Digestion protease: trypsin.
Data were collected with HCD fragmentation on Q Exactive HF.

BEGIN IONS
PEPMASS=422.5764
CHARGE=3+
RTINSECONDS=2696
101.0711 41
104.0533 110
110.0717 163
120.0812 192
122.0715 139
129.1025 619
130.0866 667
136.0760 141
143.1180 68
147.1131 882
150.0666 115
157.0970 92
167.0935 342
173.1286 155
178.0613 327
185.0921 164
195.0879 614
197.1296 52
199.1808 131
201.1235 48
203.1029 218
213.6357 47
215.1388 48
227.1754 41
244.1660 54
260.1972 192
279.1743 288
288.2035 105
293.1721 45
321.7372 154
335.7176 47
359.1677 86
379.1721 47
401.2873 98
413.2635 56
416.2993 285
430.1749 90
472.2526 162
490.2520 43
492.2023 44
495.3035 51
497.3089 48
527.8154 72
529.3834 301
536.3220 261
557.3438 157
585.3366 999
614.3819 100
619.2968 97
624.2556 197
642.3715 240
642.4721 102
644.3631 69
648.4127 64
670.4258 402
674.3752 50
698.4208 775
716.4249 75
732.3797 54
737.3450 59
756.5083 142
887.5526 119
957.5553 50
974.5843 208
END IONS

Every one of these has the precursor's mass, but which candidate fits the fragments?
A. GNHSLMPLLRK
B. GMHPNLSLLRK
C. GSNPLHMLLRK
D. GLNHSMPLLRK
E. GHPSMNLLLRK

Answer: E
b and y ions matched: 4 for A, 4 for B, 4 for C, 4 for D and 13 for E.

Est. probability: 99%
Peak assignments:
147.1131 → y1+ +K
416.2993 → y3+ +LR
529.3834 → y4+ +L
642.4721 → y5+ +L
321.7372 → y5++
756.5083 → y6+ +N
887.5526 → y7+ +M
974.5843 → y8+ +S
536.3220 → y9++ +P
195.0879 → b2+ +GH
379.1721 → b4+ +PS
624.2556 → b6+ +MN
737.3450 → b7+ +L
129.1025 → y1-H2O+
130.0866 → y1-NH3+
957.5553 → y8-NH3+
492.2023 → b5-H2O+
167.0935 → a2+
157.0970 → int(PS-CO)
185.0921 → int(PS)
199.1808 → int(LL-CO)
227.1754 → int(LL)
430.1749 → int(PSMN)
104.0533 → immonium M
110.0717 → immonium H